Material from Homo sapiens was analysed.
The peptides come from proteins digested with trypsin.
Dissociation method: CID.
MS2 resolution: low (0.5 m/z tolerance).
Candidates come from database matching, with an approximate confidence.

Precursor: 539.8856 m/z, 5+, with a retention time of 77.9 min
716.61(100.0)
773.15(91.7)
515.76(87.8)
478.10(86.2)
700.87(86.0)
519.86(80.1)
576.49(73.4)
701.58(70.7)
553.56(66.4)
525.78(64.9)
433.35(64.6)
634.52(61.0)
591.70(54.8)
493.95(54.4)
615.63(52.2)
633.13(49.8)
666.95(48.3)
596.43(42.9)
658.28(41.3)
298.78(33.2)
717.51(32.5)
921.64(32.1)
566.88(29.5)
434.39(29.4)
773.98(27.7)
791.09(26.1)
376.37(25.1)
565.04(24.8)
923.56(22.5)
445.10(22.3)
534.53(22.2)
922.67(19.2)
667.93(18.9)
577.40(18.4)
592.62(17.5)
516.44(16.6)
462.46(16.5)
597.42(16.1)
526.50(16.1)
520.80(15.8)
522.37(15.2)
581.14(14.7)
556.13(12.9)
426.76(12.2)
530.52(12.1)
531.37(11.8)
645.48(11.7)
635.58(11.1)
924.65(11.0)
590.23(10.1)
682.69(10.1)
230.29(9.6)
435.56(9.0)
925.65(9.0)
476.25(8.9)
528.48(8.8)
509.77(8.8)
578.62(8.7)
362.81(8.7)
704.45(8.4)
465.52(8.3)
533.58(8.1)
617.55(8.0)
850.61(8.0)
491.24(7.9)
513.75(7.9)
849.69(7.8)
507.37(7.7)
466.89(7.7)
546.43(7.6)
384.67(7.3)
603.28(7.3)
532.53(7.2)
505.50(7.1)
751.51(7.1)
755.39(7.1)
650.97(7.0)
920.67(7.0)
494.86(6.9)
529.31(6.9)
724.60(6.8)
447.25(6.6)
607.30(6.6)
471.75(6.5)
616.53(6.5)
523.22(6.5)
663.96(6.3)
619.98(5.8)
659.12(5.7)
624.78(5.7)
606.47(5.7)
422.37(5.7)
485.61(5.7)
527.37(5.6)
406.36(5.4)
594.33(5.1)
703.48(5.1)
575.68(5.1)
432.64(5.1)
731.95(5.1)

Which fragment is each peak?
298.78 is y3 2+, 362.81 is y4 2+, 376.37 is y1, 426.76 is y6 2+, 433.35 is y2, 462.46 is y7 2+, 478.10 is b11 3+, 515.76 is b12 3+, 519.86 is y8 2+, 553.56 is b13 3+ or b7 2+, 576.49 is y9 2+, 591.70 is b14 3+, 596.43 is y3, 597.42 is y3 13C, 615.63 is b15 3+, 633.13 is y10 2+, 634.52 is b16 3+, 666.95 is b10 2+, 682.69 is y11 2+, 700.87 is b18 3+, 716.61 is b11 2+, 731.95 is y12 2+, 773.15 is b12 2+, 923.56 is y7, 924.65 is y7 13C

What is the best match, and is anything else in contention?
[TMT6plex]-DGHHHYEGAVVILDAGAQYGK[TMT6plex] [99%]

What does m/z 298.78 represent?
The peak at m/z 298.78 is y3 2+: the last 3 residues (YGK), charge 2+.

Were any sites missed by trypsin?
Missed sites: 0.

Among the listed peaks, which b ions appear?
b10, b11, b12, b14, b15, b16 and b18.

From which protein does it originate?
GMP synthase [glutamine-hydrolyzing] (GMPS, P49915), residues 19 to 39.